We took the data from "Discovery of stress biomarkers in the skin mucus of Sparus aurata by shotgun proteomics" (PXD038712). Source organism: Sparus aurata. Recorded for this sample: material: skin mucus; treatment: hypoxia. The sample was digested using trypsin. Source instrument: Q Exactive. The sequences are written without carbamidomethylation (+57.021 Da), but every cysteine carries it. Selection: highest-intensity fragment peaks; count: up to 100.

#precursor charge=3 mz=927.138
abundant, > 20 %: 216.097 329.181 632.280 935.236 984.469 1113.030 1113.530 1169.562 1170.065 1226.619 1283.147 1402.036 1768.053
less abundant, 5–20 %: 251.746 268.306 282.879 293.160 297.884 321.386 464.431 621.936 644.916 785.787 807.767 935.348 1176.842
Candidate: NTLLIGTTGTETRFLSEAELPECAR
Confidence: 0.60
Competing matches: other [0.40]
Measured neutral mass: 2778.392 Da
Fragment matches:
632.280: y_5
1113.030: y_20(2+)
1169.562: y_21(2+)
216.097: b_2
329.181: b_3
1113.530: y_20(2+) isotope
1170.065: y_21(2+) isotope